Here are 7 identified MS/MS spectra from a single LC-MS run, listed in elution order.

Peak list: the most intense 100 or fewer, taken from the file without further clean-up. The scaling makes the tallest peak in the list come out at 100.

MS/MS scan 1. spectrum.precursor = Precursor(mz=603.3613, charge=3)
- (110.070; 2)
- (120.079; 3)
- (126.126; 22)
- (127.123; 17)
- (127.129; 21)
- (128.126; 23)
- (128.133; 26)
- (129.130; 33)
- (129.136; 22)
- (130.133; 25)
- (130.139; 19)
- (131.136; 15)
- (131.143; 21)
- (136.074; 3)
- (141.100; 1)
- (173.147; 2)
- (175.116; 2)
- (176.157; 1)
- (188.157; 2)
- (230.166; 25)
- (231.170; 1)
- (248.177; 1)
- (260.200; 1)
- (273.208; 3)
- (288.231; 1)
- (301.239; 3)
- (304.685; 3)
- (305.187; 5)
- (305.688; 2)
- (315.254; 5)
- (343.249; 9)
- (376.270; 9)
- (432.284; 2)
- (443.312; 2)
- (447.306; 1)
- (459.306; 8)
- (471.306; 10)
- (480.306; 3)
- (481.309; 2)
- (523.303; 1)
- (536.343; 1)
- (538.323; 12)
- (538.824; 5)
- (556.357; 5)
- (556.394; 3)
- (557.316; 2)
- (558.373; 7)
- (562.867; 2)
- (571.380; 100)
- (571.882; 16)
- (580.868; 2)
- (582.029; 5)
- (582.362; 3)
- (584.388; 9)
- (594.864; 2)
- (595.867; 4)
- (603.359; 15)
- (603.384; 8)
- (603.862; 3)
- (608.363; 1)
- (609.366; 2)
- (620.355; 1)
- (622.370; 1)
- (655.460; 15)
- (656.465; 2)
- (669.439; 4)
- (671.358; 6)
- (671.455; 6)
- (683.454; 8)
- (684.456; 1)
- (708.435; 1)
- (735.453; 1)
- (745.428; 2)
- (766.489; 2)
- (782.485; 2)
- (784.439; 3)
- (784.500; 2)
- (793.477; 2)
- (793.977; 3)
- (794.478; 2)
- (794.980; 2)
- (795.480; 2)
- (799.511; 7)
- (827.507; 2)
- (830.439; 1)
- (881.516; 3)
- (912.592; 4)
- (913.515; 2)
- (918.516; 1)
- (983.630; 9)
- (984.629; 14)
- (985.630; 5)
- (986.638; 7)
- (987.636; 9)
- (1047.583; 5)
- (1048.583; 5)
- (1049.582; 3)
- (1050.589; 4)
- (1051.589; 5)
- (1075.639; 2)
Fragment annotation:
* 126.13 = tag reporter
* 127.12 = tag reporter
* 127.13 = tag reporter
* 128.13 = tag reporter
* 128.13 = tag reporter
* 129.13 = tag reporter
* 129.14 = tag reporter
* 130.13 = tag reporter
* 130.14 = tag reporter
* 131.14 = tag reporter
* 131.14 = tag reporter
* 136.07 = Imm-Y
* 230.17 = cleaved tag
* 231.17 = cleaved tag iso1
* 315.25 = a1
* 343.25 = b1
* 376.27 = y1
* 432.28 = b3^2
* 459.31 = y2-CH4SO
* 523.30 = y2
* 538.32 = b5^2
* 538.82 = b5^2 iso1
* 556.36 = y3-CH4SO
* 582.03 = prec-CH4SO^3
* 582.36 = prec-CH4SO^3 iso1
* 594.86 = b6^2
* 603.36 = prec^3
* 620.36 = y3
* 669.44 = y4-CH4SO
* 881.52 = y6-CH4SO
* 1075.64 = b5
Interpretation: [TMT6plex]-LYK[TMT6plex]PDIPM[Oxidation]K[TMT6plex]
Probability: 90%
Modifications: a TMT 6/10/11-plex tag on the N-terminus, a TMT 6/10/11-plex tag on K3, oxidation on M8 and a TMT 6/10/11-plex tag on K9
Taxon: Mus musculus
Measured neutral mass: 1807.062 Da

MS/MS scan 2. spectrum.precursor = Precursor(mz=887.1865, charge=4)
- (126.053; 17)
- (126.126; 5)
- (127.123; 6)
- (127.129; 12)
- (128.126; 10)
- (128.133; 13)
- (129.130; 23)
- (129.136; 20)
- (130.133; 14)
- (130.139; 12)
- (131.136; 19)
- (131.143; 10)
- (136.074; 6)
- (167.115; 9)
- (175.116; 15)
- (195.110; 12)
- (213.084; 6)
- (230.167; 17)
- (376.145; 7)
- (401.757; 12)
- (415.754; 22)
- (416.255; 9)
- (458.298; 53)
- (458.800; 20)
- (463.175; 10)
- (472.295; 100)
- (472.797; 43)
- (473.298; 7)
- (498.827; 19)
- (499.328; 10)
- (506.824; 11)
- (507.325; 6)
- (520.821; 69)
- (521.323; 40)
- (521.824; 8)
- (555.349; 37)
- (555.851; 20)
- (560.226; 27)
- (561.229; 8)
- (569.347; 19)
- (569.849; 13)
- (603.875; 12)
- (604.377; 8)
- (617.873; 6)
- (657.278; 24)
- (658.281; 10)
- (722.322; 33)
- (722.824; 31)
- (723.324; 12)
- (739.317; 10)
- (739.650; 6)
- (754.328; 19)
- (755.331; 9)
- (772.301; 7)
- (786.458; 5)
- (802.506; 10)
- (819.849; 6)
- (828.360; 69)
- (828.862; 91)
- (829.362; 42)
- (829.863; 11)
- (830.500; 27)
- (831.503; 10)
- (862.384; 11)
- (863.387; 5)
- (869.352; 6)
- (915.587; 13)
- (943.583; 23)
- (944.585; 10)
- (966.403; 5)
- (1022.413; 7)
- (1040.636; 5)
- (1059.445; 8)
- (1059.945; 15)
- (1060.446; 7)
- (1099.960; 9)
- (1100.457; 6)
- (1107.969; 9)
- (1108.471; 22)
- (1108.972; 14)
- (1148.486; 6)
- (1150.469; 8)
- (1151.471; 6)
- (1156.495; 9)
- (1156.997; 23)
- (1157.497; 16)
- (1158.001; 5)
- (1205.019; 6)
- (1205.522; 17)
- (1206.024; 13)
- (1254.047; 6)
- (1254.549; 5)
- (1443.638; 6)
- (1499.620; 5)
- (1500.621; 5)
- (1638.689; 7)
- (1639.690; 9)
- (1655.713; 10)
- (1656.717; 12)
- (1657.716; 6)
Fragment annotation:
* 126.13 = tag reporter
* 127.12 = tag reporter
* 127.13 = tag reporter
* 128.13 = tag reporter
* 128.13 = tag reporter
* 129.13 = tag reporter
* 129.14 = tag reporter
* 130.13 = tag reporter
* 130.14 = tag reporter
* 131.14 = tag reporter
* 131.14 = tag reporter
* 136.07 = Imm-Y
* 167.12 = PP-CO internal
* 175.12 = y1
* 195.11 = PP internal
* 213.08 = DP internal
* 230.17 = cleaved tag
* 376.15 = YDP internal
* 415.75 = b4^2
* 416.26 = b4^2 iso1
* 463.18 = PSYD internal
* 472.30 = b5^2
* 472.80 = b5^2 iso1
* 473.30 = b5^2 iso2
* 520.82 = b6^2
* 521.32 = b6^2 iso1
* 521.82 = b6^2 iso2
* 560.23 = PPSYD internal
* 561.23 = PPSYD internal iso1
* 569.35 = b7^2
* 569.85 = b7^2 iso1
* 617.87 = b8^2
* 657.28 = PPPSYD internal
* 658.28 = PPPSYD internal iso1
* 722.32 = y10^2
* 722.82 = y10^2 iso1
* 723.32 = y10^2 iso2
* 802.51 = a4
* 819.85 = y12-NH3^2
* 828.36 = y12^2
* 828.86 = y12^2 iso1
* 829.36 = y12^2 iso2
* 829.86 = y12^2 iso3
* 830.50 = b4
* 831.50 = b4 iso1
* 862.38 = y6-NH3
* 863.39 = y6-NH3 iso1
* 915.59 = a5
* 943.58 = b5
* 944.59 = b5 iso1
* 1022.41 = y7-NH3
* 1040.64 = b6
* 1059.45 = y16^2
* 1059.95 = y16^2 iso1
* 1060.45 = y16^2 iso2
* 1107.97 = y17^2
* 1108.47 = y17^2 iso1
* 1108.97 = y17^2 iso2
* 1150.47 = y8-NH3
* 1151.47 = y8-NH3 iso1
* 1156.50 = y18^2
* 1157.00 = y18^2 iso1
* 1157.50 = y18^2 iso2
* 1158.00 = y18^2 iso3
* 1205.02 = y19^2
* 1205.52 = y19^2 iso1
* 1206.02 = y19^2 iso2
* 1443.64 = y10
* 1638.69 = y12-NH3
* 1639.69 = y12-NH3 iso1
* 1655.71 = y12
* 1656.72 = y12 iso1
* 1657.72 = y12 iso2
Interpretation: [TMT6plex]-EGGK[TMT6plex]LPPPPPPSYDPDYIQC[Carbamidomethyl]PYC[Carbamidomethyl]QRR
Probability: 99%
Modifications: a TMT 6/10/11-plex tag on the N-terminus, a TMT 6/10/11-plex tag on K4, carbamidomethylation on C20 and carbamidomethylation on C23
Taxon: Mus musculus
Measured neutral mass: 3544.717 Da

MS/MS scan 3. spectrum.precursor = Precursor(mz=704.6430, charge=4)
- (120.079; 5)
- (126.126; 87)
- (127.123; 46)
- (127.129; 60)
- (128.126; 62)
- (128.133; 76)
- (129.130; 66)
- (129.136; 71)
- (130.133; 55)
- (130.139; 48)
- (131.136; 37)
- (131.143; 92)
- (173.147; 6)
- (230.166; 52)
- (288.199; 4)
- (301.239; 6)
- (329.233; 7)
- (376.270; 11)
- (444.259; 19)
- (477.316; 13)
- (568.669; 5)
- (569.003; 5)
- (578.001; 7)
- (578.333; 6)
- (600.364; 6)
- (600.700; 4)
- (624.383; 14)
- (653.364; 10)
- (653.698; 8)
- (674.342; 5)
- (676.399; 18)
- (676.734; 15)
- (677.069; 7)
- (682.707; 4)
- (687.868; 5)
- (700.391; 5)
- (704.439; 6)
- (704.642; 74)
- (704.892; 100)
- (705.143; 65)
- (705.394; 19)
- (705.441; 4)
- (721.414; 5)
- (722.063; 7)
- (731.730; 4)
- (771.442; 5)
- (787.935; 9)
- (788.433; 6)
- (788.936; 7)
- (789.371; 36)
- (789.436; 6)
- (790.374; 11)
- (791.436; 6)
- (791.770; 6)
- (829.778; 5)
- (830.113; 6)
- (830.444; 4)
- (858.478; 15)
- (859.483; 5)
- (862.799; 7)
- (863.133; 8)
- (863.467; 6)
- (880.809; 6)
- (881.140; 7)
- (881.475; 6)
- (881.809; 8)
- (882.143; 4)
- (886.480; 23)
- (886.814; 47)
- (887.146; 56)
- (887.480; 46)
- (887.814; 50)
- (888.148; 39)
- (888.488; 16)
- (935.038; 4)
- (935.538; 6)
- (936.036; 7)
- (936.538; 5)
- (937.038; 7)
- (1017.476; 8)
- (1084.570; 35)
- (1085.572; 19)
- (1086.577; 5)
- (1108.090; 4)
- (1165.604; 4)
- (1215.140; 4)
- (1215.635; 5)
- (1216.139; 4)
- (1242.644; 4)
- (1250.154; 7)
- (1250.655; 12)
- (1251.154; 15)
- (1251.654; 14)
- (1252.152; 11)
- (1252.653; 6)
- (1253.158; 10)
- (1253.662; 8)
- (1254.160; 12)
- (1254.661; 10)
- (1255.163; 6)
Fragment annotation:
* 120.08 = Imm-F
* 126.13 = tag reporter
* 127.12 = tag reporter
* 127.13 = tag reporter
* 128.13 = tag reporter
* 128.13 = tag reporter
* 129.13 = tag reporter
* 129.14 = tag reporter
* 130.13 = tag reporter
* 130.14 = tag reporter
* 131.14 = tag reporter
* 131.14 = tag reporter
* 230.17 = cleaved tag
* 301.24 = a1
* 329.23 = b1
* 376.27 = y1
* 444.26 = b2
* 477.32 = y2
* 578.00 = b9^3
* 578.33 = b9^3 iso1
* 600.36 = y9^3
* 600.70 = y9^3 iso1
* 624.38 = y3
* 653.36 = b11^3
* 653.70 = b11^3 iso1
* 674.34 = b4
* 676.40 = y11^3
* 676.73 = y11^3 iso1
* 677.07 = y11^3 iso2
* 687.87 = b8^2
* 700.39 = prec-NH3^4
* 704.64 = prec^4
* 704.89 = prec^4 iso1
* 705.14 = prec^4 iso2
* 705.39 = prec^4 iso3
* 721.41 = y8^2
* 771.44 = y4
* 789.37 = b5
* 790.37 = b5 iso1
* 791.44 = y14^3
* 791.77 = y14^3 iso1
* 829.78 = y15^3
* 830.11 = y15^3 iso1
* 830.44 = y15^3 iso2
* 858.48 = y5
* 859.48 = y5 iso1
* 1017.48 = b7
* 1084.57 = y7
* 1085.57 = y7 iso1
* 1086.58 = y7 iso2
Interpretation: [TMT6plex]-VDTEDVEK[TMT6plex]K[TMT6plex]PESFFTK[TMT6plex]
Probability: 99%
Modifications: a TMT 6/10/11-plex tag on the N-terminus, a TMT 6/10/11-plex tag on K8, a TMT 6/10/11-plex tag on K9 and a TMT 6/10/11-plex tag on K16
Taxon: Mus musculus
Measured neutral mass: 2814.543 Da

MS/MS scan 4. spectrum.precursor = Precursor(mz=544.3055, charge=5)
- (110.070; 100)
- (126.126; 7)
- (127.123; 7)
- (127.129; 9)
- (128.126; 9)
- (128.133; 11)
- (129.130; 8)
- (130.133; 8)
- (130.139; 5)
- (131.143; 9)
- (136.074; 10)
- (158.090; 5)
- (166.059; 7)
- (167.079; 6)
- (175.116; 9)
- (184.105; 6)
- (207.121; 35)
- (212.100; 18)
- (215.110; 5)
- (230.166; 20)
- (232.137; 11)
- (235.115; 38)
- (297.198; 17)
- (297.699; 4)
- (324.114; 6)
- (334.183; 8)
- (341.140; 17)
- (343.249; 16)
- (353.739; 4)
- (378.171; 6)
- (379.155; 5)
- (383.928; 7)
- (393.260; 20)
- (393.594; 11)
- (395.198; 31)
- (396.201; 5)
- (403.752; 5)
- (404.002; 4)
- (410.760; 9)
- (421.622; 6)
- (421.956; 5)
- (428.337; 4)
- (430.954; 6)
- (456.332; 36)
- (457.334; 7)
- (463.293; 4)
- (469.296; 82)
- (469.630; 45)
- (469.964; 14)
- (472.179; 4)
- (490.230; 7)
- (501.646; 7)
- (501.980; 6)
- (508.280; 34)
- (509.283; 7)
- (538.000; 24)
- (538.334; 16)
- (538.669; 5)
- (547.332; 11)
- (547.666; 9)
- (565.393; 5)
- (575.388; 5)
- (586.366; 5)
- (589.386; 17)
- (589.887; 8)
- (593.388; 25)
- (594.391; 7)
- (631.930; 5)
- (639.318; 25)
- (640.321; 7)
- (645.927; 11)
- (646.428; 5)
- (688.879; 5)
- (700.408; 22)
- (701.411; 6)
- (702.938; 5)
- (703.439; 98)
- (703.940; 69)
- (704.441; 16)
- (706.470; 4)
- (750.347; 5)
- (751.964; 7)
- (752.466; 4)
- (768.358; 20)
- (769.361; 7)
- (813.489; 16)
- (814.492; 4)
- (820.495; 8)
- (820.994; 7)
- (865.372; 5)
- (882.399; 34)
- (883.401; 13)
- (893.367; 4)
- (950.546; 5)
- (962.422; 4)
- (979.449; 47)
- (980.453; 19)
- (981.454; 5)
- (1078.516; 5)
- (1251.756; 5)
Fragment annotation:
* 110.07 = Imm-H
* 126.13 = tag reporter
* 127.12 = tag reporter
* 127.13 = tag reporter
* 128.13 = tag reporter
* 128.13 = tag reporter
* 129.13 = tag reporter
* 130.13 = tag reporter
* 130.14 = tag reporter
* 131.14 = tag reporter
* 136.07 = Imm-Y
* 158.09 = y1-NH3
* 175.12 = y1
* 184.11 = PN-CO internal
* 207.12 = PH-CO internal
* 212.10 = PN internal
* 215.11 = y2-NH3
* 230.17 = cleaved tag
* 232.14 = y2
* 235.12 = PH internal
* 297.20 = b3^2
* 297.70 = b3^2 iso1
* 334.18 = PHV internal
* 341.14 = PNE internal
* 343.25 = b1
* 353.74 = b4^2
* 378.17 = y3-NH3
* 393.26 = b6^3
* 393.59 = b6^3 iso1
* 395.20 = y3
* 396.20 = y3 iso1
* 410.76 = b5^2
* 428.34 = a2
* 430.95 = b7^3
* 456.33 = b2
* 457.33 = b2 iso1
* 469.30 = b8^3
* 469.63 = b8^3 iso1
* 469.96 = b8^3 iso2
* 472.18 = PNEM internal
* 490.23 = y8^2
* 501.65 = b9^3
* 501.98 = b9^3 iso1
* 508.28 = y4
* 509.28 = y4 iso1
* 547.33 = b10^3
* 547.67 = b10^3 iso1
* 565.39 = a3
* 586.37 = K[TMT6plex]ID internal
* 589.39 = b6^2
* 589.89 = b6^2 iso1
* 593.39 = b3
* 594.39 = b3 iso1
* 639.32 = y5
* 640.32 = y5 iso1
* 645.93 = b7^2
* 646.43 = b7^2 iso1
* 700.41 = NK[TMT6plex]ID internal
* 701.41 = NK[TMT6plex]ID internal iso1
* 703.44 = b8^2
* 703.94 = b8^2 iso1
* 704.44 = b8^2 iso2
* 706.47 = b4
* 750.35 = y6-H2O
* 751.96 = b9^2
* 752.47 = b9^2 iso1
* 768.36 = y6
* 769.36 = y6 iso1
* 820.50 = b10^2
* 820.99 = b10^2 iso1
* 865.37 = y7-NH3
* 882.40 = y7
* 883.40 = y7 iso1
* 962.42 = y8-NH3
* 979.45 = y8
* 980.45 = y8 iso1
* 981.45 = y8 iso2
* 1078.52 = y9
Interpretation: [TMT6plex]-LIHLNK[TMT6plex]IDPHVPNEMLYGR
Probability: 99%
Modifications: a TMT 6/10/11-plex tag on the N-terminus and a TMT 6/10/11-plex tag on K6
Taxon: Mus musculus
Measured neutral mass: 2716.491 Da

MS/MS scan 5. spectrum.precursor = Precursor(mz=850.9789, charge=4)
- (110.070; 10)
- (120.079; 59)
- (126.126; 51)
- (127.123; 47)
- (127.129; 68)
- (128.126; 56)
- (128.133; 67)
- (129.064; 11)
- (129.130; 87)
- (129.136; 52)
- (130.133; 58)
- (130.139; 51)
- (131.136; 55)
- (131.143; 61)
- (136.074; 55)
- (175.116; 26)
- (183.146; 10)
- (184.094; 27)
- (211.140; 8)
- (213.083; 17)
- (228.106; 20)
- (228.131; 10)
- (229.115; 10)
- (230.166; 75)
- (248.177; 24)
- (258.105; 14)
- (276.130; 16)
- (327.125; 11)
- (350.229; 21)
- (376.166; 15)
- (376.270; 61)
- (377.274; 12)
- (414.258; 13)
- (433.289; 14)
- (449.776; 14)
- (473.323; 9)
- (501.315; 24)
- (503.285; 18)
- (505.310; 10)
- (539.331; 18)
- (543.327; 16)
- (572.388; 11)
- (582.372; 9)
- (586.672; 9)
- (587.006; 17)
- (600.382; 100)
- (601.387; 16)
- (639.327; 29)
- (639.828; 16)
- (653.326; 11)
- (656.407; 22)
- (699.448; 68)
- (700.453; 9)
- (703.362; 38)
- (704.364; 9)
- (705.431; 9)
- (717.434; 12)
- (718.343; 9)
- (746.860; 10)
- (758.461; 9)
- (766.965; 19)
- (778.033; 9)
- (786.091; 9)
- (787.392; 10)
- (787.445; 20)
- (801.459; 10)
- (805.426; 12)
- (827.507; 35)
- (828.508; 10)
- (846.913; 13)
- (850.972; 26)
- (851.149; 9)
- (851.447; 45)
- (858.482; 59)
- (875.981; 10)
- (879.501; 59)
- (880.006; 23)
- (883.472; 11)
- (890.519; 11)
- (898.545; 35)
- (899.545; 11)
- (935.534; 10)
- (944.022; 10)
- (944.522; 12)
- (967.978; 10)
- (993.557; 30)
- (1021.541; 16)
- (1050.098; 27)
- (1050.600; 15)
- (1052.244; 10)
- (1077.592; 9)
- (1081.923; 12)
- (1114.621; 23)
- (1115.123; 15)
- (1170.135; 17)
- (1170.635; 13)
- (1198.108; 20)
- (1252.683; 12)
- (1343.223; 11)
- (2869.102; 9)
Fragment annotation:
* 120.08 = Imm-F
* 126.13 = tag reporter
* 127.12 = tag reporter
* 127.13 = tag reporter
* 128.13 = tag reporter
* 128.13 = tag reporter
* 129.13 = tag reporter
* 129.14 = tag reporter
* 130.13 = tag reporter
* 130.14 = tag reporter
* 131.14 = tag reporter
* 131.14 = tag reporter
* 175.12 = y1
* 230.17 = cleaved tag
* 473.32 = a3
* 501.32 = b3
* 503.29 = y4
* 572.39 = a4
* 582.37 = b4-H2O
* 586.67 = y11^3
* 587.01 = y11^3 iso1
* 600.38 = b4
* 601.39 = b4 iso1
* 699.45 = b5
* 700.45 = b5 iso1
* 703.36 = y6
* 704.36 = y6 iso1
* 827.51 = b6
* 828.51 = b6 iso1
* 850.97 = prec^4
* 879.50 = y11^2
* 880.01 = y11^2 iso1
* 898.55 = b7
* 899.55 = b7 iso1
* 944.02 = y12^2
* 944.52 = y12^2 iso1
* 993.56 = y13^2
* 1050.10 = y14^2
* 1050.60 = y14^2 iso1
* 1114.62 = y15^2
* 1115.12 = y15^2 iso1
* 1170.14 = y16-NH3^2
* 1170.64 = y16-NH3^2 iso1
* 1343.22 = y19-NH3^2
Interpretation: [TMT6plex]-GLTVVQAFQELVEPK[TMT6plex]K[TMT6plex]QDAESLQR
Probability: 99%
Modifications: a TMT 6/10/11-plex tag on the N-terminus, a TMT 6/10/11-plex tag on K15 and a TMT 6/10/11-plex tag on K16
Taxon: Mus musculus
Measured neutral mass: 3399.886 Da

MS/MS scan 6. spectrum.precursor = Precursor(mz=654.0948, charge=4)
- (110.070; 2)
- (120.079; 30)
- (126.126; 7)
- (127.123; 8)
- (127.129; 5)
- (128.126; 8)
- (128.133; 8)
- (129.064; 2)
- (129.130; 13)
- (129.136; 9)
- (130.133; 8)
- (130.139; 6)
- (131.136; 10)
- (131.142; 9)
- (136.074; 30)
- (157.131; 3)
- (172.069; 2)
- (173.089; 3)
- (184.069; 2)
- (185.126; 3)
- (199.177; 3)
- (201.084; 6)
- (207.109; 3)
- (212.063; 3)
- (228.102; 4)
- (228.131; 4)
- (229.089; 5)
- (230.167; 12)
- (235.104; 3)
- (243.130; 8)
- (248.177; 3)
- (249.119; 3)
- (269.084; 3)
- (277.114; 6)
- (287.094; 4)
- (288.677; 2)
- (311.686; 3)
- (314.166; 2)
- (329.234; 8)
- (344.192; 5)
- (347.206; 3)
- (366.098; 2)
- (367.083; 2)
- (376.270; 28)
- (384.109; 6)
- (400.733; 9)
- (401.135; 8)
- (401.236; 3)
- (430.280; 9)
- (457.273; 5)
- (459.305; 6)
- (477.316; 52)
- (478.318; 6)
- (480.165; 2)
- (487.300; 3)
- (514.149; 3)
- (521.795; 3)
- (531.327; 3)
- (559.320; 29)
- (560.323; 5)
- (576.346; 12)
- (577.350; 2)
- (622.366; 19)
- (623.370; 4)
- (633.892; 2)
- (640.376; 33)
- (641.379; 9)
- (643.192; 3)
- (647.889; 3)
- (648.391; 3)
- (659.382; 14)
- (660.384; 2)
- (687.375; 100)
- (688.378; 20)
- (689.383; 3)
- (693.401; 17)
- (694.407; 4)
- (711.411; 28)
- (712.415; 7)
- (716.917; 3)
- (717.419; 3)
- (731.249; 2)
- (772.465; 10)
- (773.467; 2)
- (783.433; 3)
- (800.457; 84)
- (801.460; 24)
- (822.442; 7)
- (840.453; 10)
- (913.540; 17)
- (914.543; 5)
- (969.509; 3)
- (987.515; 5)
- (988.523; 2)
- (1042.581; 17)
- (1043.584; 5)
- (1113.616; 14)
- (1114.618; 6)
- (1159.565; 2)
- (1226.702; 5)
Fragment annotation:
* 120.08 = Imm-F
* 126.13 = tag reporter
* 127.12 = tag reporter
* 127.13 = tag reporter
* 128.13 = tag reporter
* 128.13 = tag reporter
* 129.13 = tag reporter
* 129.14 = tag reporter
* 130.13 = tag reporter
* 130.14 = tag reporter
* 131.14 = tag reporter
* 131.14 = tag reporter
* 136.07 = Imm-Y
* 157.13 = AI-CO internal
* 172.07 = NG internal
* 173.09 = EA-CO internal
* 185.13 = AI internal
* 201.08 = EA internal
* 207.11 = AY-CO internal
* 228.13 = IN internal
* 229.09 = NN internal
* 230.17 = cleaved tag
* 235.10 = AY internal
* 243.13 = IE internal
* 249.12 = FE-CO internal
* 277.11 = FE internal
* 287.09 = NGD internal
* 311.69 = y3-H2O^2
* 314.17 = IEA internal
* 329.23 = b1
* 347.21 = y4-H2O^2
* 376.27 = y1
* 401.14 = NNGD internal
* 430.28 = b2
* 459.31 = y2-H2O
* 477.32 = y2
* 478.32 = y2 iso1
* 531.33 = a3
* 559.32 = b3
* 560.32 = b3 iso1
* 622.37 = y3-H2O
* 623.37 = y3-H2O iso1
* 640.38 = y3
* 641.38 = y3 iso1
* 659.38 = a4
* 660.38 = a4 iso1
* 687.38 = b4
* 688.38 = b4 iso1
* 689.38 = b4 iso2
* 693.40 = y4-H2O
* 694.41 = y4-H2O iso1
* 711.41 = y4
* 712.42 = y4 iso1
* 772.47 = a5
* 773.47 = a5 iso1
* 783.43 = b5-NH3
* 800.46 = b5
* 801.46 = b5 iso1
* 822.44 = y5-H2O
* 840.45 = y5
* 913.54 = b6
* 914.54 = b6 iso1
* 969.51 = y6-H2O
* 987.52 = y6
* 988.52 = y6 iso1
* 1042.58 = b7
* 1043.58 = b7 iso1
* 1113.62 = b8
* 1114.62 = b8 iso1
* 1159.57 = y8
* 1226.70 = b9
Interpretation: [TMT6plex]-VTEQLIEAINNGDFEAYTK[TMT6plex]
Probability: 99%
Modifications: a TMT 6/10/11-plex tag on the N-terminus and a TMT 6/10/11-plex tag on K19
Taxon: Mus musculus
Measured neutral mass: 2612.350 Da

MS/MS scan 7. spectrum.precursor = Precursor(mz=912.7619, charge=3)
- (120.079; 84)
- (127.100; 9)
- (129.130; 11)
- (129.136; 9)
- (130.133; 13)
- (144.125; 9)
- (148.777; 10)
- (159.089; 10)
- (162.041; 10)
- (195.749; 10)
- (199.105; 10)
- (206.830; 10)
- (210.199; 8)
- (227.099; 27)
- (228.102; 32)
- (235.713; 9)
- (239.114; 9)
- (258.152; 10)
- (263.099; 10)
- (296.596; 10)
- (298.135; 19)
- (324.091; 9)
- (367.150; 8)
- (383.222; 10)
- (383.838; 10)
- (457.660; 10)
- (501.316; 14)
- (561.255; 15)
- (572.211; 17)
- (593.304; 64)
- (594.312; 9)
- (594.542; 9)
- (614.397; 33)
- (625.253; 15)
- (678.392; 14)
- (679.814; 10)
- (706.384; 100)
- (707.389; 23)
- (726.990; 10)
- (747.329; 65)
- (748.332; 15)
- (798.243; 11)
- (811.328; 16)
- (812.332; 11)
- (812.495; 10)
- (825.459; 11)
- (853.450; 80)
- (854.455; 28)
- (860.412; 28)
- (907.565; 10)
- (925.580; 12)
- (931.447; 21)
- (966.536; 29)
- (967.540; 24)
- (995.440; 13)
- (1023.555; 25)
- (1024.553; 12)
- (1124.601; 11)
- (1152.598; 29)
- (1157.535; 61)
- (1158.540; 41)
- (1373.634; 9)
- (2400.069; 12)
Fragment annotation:
* 120.08 = Imm-F
* 129.13 = tag reporter
* 129.14 = tag reporter
* 130.13 = tag reporter
* 159.09 = Imm-W
* 199.11 = TP internal
* 227.10 = PE internal
* 258.15 = y2-CH4SO
* 263.10 = FD internal
* 298.14 = PEA internal
* 561.26 = y5-CH4SO
* 593.30 = b3
* 594.31 = b3 iso1
* 625.25 = y5
* 678.39 = a4
* 706.38 = b4
* 707.39 = b4 iso1
* 747.33 = y6-CH4SO
* 748.33 = y6-CH4SO iso1
* 811.33 = y6
* 812.33 = y6 iso1
* 825.46 = a5
* 853.45 = b5
* 854.46 = b5 iso1
* 860.41 = y7-CH4SO
* 931.45 = y8-CH4SO
* 966.54 = b6
* 967.54 = b6 iso1
* 995.44 = y8
* 1023.56 = b7
* 1024.55 = b7 iso1
* 1124.60 = a8
* 1152.60 = b8
* 1157.54 = y10-CH4SO
* 1158.54 = y10-CH4SO iso1
Interpretation: [TMT6plex]-FSEIFLGEFDTPEAIWSSEM[Oxidation]R
Probability: 90%
Modifications: a TMT 6/10/11-plex tag on the N-terminus and oxidation on M20
Taxon: Mus musculus
Measured neutral mass: 2735.264 Da

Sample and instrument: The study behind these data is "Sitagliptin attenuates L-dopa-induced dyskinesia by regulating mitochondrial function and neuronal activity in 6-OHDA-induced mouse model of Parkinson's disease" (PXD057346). Taxon: Mus musculus. The sample: run type: fraction series; material: striatum; mixed conditions: vehicle + L-dopa and sitagliptin + L-dopa; fraction: fraction 01. Proteolysis: trypsin. Spectra were acquired by HCD fragmentation; the instrument was Orbitrap Exploris 240.